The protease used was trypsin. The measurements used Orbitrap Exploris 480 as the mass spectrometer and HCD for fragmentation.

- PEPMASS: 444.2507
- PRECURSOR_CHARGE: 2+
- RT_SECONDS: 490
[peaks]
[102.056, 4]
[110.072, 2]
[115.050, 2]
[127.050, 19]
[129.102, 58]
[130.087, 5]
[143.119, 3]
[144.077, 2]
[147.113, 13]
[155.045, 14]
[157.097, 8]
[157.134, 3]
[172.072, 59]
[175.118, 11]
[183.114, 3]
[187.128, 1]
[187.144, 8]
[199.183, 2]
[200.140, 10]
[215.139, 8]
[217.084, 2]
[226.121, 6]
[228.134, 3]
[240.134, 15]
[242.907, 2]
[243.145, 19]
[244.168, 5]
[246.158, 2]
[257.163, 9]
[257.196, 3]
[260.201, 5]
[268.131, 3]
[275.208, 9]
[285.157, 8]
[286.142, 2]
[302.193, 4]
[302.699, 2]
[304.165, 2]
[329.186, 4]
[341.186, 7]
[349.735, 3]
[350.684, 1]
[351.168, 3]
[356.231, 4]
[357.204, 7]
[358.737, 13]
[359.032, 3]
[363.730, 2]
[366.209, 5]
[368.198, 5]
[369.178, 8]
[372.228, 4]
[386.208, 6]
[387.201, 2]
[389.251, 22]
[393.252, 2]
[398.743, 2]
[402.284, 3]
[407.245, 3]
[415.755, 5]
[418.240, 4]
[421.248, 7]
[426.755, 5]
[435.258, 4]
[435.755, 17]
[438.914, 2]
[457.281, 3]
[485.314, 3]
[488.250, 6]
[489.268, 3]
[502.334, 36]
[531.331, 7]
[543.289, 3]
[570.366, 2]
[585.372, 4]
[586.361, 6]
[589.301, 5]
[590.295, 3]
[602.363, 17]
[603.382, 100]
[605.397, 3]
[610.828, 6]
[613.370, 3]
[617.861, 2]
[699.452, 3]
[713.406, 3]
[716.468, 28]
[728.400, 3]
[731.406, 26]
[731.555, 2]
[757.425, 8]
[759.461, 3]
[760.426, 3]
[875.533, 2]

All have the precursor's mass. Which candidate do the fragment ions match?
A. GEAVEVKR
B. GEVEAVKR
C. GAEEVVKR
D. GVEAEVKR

D
For the b and y ions, the match counts are 3 for A, 4 for B, 2 for C and 8 for D.

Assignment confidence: 95%
What each peak is: imm(E) = 102.056 | a2 = 129.102 | b2 = 157.097 | y1 = 175.118 | y4-H2O++ = 257.163 | b3-H2O = 268.131 | b3 = 286.142 | y6-H2O++ = 357.204 | y6++ = 366.209 | y3 = 402.284 | y4 = 531.331 | y5 = 602.363 | y6-H2O = 713.406 | y6 = 731.406
Likely also present: GNITINKK (2+), giving y1 = 147.113 | b2 = 172.072 | y2 = 275.208 | b3 = 285.157 | b4 = 386.208 | y3 = 389.251 | y4 = 502.334 | y5 = 603.382 | y6 = 716.468